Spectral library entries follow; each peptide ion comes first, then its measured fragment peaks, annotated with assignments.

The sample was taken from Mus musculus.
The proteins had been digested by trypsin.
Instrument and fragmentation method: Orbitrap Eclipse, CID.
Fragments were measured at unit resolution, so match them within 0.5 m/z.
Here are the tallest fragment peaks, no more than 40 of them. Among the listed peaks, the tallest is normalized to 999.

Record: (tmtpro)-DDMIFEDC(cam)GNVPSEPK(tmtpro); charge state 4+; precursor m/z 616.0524
mass=274.84; int=576; assignment=y2^2 | mass=296.17; int=87 | mass=314.14; int=105 | mass=390.36; int=70; assignment=b4^2 | mass=431.36; int=340; assignment=y5^2 |
mass=431.98; int=89 | mass=451.45; int=167; assignment=y1 | mass=452.35; int=81 | mass=463.96; int=197; assignment=b5^2 | mass=474.46; int=53 |
mass=528.40; int=140; assignment=b6^2 | mass=531.80; int=54 | mass=548.51; int=677; assignment=y2 | mass=549.54; int=77; assignment=y2 iso1 | mass=549.98; int=53 |
mass=550.42; int=80 | mass=555.93; int=109 | mass=561.78; int=60 | mass=566.48; int=161; assignment=y8^2 | mass=599.27; int=94 |
mass=638.89; int=150 | mass=646.38; int=65; assignment=y9^2 | mass=649.03; int=138 | mass=666.28; int=132; assignment=b3 | mass=698.94; int=127 |
mass=703.83; int=66 | mass=704.32; int=76; assignment=y10^2 | mass=711.79; int=68 | mass=768.46; int=59; assignment=y11^2 | mass=779.42; int=397; assignment=b4 |
mass=780.31; int=127; assignment=b4 iso1 | mass=801.16; int=999; assignment=b11^2 | mass=802.02; int=68 | mass=842.32; int=194; assignment=y12^2 | mass=861.58; int=97; assignment=y5 |
mass=926.55; int=73; assignment=b5 | mass=948.86; int=86 | mass=957.70; int=112; assignment=b14^2 | mass=1076.69; int=58 | mass=1600.91; int=78; assignment=b11
ID confidence: almost certain, 99%